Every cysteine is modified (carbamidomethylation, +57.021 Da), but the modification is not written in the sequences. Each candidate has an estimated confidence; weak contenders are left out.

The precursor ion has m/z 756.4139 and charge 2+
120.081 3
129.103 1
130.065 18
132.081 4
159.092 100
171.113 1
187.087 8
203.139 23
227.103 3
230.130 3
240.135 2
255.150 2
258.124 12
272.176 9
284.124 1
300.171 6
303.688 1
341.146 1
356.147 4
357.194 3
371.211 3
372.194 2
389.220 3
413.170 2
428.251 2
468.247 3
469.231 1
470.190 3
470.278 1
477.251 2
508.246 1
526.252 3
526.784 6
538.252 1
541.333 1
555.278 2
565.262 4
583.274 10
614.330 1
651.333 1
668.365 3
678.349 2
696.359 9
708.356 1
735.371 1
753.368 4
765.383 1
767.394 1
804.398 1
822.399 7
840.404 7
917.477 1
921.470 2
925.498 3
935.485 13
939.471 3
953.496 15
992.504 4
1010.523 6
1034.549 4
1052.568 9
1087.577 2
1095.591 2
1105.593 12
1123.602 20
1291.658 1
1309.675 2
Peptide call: LGGPEEIGSIVAWLA
Estimated probability: 0.99
Chemical formula: C70H110N16O21; Error: +6.7 ppm; Matched intensity: 77%; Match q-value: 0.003; Neutral mass: 1510.813 Da
Peaks accounted for:
159.092  imm W
171.113  b2+
203.139  y2+
227.103  internal PE
230.130  internal AW-CO
258.124  internal AW
272.176  internal WL-CO
284.124  internal GPE
300.171  internal WL
341.146  internal GGPE
356.147  internal PEE
357.194  internal VAW
371.211  y3-H2O+
389.220  y3+
413.170  internal GPEE
469.231  internal PEEI
470.278  internal IVAW
526.252  internal PEEIG
555.278  a6+
565.262  b6-H2O+
583.274  b6+
668.365  a7+
678.349  b7-H2O+
696.359  b7+
735.371  b8-H2O+
822.399  b9-H2O+
840.404  b9+
925.498  a10+
935.485  b10-H2O+
953.496  b10+
1034.549  b11-H2O+
1052.568  b11+
1105.593  b12-H2O+
1123.602  b12+
1309.675  b13+

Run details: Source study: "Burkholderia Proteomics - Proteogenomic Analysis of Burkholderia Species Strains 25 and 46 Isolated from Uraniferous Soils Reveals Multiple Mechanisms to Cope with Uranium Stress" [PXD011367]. Sample source (organism): Burkholderia sp. H5.7(2011). Recorded for this sample: strain: SRS-46; genome: SAMN08567954; material: cells; treatment: uranyl nitrate; dose: 1000 µM uranium; time: 1 day; medium: 4 M medium with 0.04% yeast extract. Enzyme: trypsin. Acquisition instrument: Q Exactive.